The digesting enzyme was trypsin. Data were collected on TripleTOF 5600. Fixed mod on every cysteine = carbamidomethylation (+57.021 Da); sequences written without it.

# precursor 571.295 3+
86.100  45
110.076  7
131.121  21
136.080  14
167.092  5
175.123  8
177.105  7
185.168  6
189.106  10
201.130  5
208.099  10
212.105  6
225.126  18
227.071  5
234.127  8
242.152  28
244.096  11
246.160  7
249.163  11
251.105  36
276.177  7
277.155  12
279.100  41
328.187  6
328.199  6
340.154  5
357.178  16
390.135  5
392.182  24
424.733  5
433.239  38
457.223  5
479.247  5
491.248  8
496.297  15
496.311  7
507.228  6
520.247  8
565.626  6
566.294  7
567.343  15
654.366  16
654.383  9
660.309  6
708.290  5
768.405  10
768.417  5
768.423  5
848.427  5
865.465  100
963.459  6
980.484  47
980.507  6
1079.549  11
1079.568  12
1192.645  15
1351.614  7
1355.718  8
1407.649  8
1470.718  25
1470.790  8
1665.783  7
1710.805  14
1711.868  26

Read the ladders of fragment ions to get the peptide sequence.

The precursor m/z of 571.295 at charge 3+ translates to a neutral mass of 1710.863 Da.

Series: y; read from: C-terminus; start: water plus a proton (19.018):
y2 246.160: +227.142 = possibly A + R, or L/I + N, or Q + V (order not shown)
y4 496.297: +250.137 = possibly H + L/I (order not shown)
y5 567.343: +71.046 = A
y6 654.366: +87.023 = S
y7 768.405: +114.039 = N
y8 865.465: +97.060 = P
y9 980.484: +115.019 = D
y10 1079.568: +99.084 = V
y11 1192.645: +113.077 = L/I
y12 1355.718: +163.073 = Y
Mass difference, last y ion to MH+: 356.15 = a stretch of undetermined residues

b ions: N-terminus first, starting mass one proton (1.007):
b2 242.152: +241.145 = possibly L/I + Q (order not shown)
b3 357.178: +115.026 = D
b4 520.247: +163.069 = Y

So far the sequence reads [241.145]DYLVDPNSA[250.137][227.142], with masses in place of the unread parts. L stands for leucine or isoleucine, which have the same mass.

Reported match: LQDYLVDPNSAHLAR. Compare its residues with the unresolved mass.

LQ weighs 241.143, for the gap of 241.145.
HL weighs 250.143, for the gap of 250.137.
AR weighs 227.138, for the gap of 227.142.
The peptide's calculated mass is 1710.869 Da.

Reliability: 0.99
Labelled peaks: 246.16 [y2] | 496.30 [y4] | 567.34 [y5] | 654.37 [y6] | 768.41 [y7] | 865.47 [y8] | 433.24 [y8^2] | 980.48 [y9] | 1079.57 [y10] | 1192.65 [y11] | 1355.72 [y12] | 1470.72 [y13] | 242.15 [b2] | 357.18 [b3] | 520.25 [b4] | 848.43 [y8-NH3] | 963.46 [y9-NH3] | 225.13 [b2-NH3] | 340.15 [b3-NH3] | 565.63 [p-NH3^3] | 212.11 [PN internal] | 244.10 [QD internal] | 251.11 [DY-CO internal] | 277.16 [YL internal] | 279.10 [DY internal] | 328.19 [LVD internal] | 392.18 [DYL internal]